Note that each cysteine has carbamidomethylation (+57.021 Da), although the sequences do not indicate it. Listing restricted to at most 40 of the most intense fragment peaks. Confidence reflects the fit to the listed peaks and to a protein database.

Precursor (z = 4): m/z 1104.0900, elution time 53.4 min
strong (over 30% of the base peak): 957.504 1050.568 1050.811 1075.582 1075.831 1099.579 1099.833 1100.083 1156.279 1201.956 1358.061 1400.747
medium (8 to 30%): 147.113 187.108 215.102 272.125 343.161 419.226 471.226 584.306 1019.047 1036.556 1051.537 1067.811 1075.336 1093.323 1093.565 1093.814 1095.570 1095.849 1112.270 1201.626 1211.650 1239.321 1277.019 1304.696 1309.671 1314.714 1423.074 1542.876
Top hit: DVGAQILLHSHKKDILMHRWRYPSLSLHGIEGAFSGSGAK picked at isotope +1 [90%]
Elemental formula: C198H311N59O54S
Explained intensity: 49%
Bond coverage: 10 of 39
Protein: Cytosolic non-specific dipeptidase (CNDP2, Q96KP4)
Taxon: Homo sapiens
Neutral mass: 4412.331 Da (M+1 peak)
Order not fixed by the main ion series: D1-V2, H9-D14, I15-S35, G36-A39
Annotation: 147.113 (y1), 187.108 (a2), 215.102 (b2), 272.125 (b3), 343.161 (b4), 419.226 (y5), 471.226 (b5), 584.306 (b6), 957.504 (y26+++), 1099.579 (precursor-NH3++++), 1099.833 (precursor-NH3++++ M+1), 1100.083 (precursor-NH3++++ M+2), 1201.626 (y32+++), 1201.956 (y32+++ M+1), 1239.321 (y33+++), 1277.019 (y34+++), 1314.714 (y35+++)

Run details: Sampled organism(s): Homo sapiens. Digestion enzyme: trypsin. The data were collected using HCD fragmentation.